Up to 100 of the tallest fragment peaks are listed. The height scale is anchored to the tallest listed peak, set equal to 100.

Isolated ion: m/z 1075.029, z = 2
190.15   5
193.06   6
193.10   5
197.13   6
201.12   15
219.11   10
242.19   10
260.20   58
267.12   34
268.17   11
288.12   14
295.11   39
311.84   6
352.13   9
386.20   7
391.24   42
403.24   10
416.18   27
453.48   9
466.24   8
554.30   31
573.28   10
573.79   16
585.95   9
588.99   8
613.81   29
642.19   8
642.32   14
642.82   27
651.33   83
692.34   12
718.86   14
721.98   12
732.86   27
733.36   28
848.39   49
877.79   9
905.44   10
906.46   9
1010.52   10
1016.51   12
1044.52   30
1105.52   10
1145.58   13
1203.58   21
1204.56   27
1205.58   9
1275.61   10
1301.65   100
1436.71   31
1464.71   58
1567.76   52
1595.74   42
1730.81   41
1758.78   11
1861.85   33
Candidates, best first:
1. TGEQFERPVTVGYMYMLK (confidence 99%)
Modifications: none
Calculated monoisotopic mass: 2148.0384 Da
Share of listed intensity explained: 72%
Bond coverage: 11 of 17
Annotation: 197.13 internal PV | 201.12 internal VT | 242.19 y2-H2O | 260.20 y2 | 267.12 internal YM-CO | 288.12 b3 | 295.11 internal YM | 352.13 internal GYM | 391.24 y3 | 416.18 b4 | 554.30 y4 | 573.28 b10++ | 613.81 b11-H2O++ | 642.32 b12-H2O++ | 642.82 b12-NH3++ | 651.33 b12++ | 732.86 b13++ | 733.36 b13++ iso1 | 848.39 b7 | 905.44 y7 | 1016.51 a9 | 1044.52 b9 | 1145.58 b10 | 1301.65 b12 | 1436.71 a13 | 1464.71 b13 | 1567.76 a14 | 1595.74 b14

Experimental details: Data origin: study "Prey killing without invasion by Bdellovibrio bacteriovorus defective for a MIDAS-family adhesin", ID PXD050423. The sample: organism: Escherichia coli prey with Bdellovibrio bacteriovorus predator; strain: B. bacteriovorus HD100 Δbd0875 on E. coli S17-1; material: empty bdelloplasts enriched by Percoll gradient; genotype: predator deletion of bd0875 (MIDAS adhesin). The protein sample was treated with trypsin for digestion. MS2 spectra: HCD, acquired on Q Exactive.